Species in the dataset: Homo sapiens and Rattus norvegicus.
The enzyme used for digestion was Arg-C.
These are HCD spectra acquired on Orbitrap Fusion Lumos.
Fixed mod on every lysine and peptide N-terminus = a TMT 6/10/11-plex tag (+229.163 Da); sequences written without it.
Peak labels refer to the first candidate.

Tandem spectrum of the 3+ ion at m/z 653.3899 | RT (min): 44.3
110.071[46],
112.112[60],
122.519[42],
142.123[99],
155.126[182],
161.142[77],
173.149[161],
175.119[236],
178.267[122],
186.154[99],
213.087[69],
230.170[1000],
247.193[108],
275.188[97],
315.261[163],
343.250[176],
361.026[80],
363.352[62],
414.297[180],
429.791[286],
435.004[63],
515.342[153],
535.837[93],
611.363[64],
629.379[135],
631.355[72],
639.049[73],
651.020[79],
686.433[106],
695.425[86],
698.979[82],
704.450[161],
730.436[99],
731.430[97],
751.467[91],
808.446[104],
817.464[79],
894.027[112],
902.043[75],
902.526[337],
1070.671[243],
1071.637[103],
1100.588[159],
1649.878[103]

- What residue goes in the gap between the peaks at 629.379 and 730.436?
  The interval measures 101.057 and matches threonine (T), residue mass 101.048.

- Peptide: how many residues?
  Its length is 14 residues.

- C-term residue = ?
  Arginine, i.e. R.

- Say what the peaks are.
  {"y1": 175.119, "tag ion": 230.170, "a1": 315.261, "b1": 343.250, "b2": 414.297, "y5^2": 429.791, "b3": 515.342, "y7^2": 535.837, "b4-H2O": 611.363, "b4": 629.379, "b5": 730.436, "y13^2": 808.446, "b6": 817.464, "y7": 1070.671, "b9": 1100.588}

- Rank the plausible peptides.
  LATNTSAPDLKNVR, probability 0.99

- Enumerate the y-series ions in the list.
  y1, y5, y7 and y13.

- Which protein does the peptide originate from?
  Microtubule-associated protein 4 (MAP4, P27816, Homo sapiens), residues 923 to 936.

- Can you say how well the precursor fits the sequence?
  The calculated m/z is 653.3860, so the error is +5.9 ppm.